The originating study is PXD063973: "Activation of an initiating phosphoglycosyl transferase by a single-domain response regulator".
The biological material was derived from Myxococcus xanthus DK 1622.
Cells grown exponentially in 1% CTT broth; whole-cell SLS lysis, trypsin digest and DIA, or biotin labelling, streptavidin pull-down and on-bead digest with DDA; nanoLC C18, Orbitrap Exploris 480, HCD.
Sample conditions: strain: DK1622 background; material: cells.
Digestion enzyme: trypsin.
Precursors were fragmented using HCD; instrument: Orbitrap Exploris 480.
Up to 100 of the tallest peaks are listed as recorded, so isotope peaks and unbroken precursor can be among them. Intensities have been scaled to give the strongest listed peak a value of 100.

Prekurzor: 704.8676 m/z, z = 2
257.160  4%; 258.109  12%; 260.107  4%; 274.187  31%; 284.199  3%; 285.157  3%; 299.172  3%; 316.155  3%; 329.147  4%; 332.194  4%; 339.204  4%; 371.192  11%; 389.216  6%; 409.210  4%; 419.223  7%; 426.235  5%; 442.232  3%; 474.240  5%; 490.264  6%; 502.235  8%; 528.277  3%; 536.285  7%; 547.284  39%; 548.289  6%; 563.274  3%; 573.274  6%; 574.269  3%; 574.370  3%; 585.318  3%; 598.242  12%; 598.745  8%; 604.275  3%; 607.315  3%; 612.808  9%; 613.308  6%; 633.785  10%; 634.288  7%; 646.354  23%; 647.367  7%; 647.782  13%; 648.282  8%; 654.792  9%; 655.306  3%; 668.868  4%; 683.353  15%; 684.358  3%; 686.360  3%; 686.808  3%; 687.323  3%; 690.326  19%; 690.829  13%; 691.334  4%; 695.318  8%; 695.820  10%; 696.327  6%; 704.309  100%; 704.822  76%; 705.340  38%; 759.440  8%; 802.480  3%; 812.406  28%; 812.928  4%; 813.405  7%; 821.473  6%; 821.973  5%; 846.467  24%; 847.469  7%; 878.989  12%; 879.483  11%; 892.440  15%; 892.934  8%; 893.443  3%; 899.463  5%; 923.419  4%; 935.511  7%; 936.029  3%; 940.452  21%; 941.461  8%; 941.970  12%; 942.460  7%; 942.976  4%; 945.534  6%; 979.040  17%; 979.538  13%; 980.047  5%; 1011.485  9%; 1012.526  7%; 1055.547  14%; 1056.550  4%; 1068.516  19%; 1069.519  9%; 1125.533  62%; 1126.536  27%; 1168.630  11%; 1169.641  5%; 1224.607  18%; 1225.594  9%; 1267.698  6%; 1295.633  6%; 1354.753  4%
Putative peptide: LAVGGAQEFFDVR, probability 99%
Mods: none
Elemental formula: C64H97N17O19
Calculated mass: 1407.7147 Da
Precursor mass error: +4.2 ppm
Cleavages seen: 11 of 12
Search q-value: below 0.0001
Protein's organism: Myxococcus xanthus
Residues whose order the peaks leave open: V12-R13
Peaks accounted for:
mz,ion
257.160,y2-NH3
274.187,y2
284.199,b3
285.157,int(AVGG)
329.147,int(AQE)
389.216,y3
536.285,y4
563.274,y10 2+
612.808,y11 2+
613.308,y11 2+ isotope
683.353,y5
684.358,y5 isotope
812.406,y6
813.405,y6 isotope
923.419,y7-NH3
940.452,y7
941.461,y7 isotope
942.460,y7 2nd isotope
1011.485,y8
1068.516,y9
1069.519,y9 isotope
1125.533,y10
1126.536,y10 isotope
1224.607,y11
1295.633,y12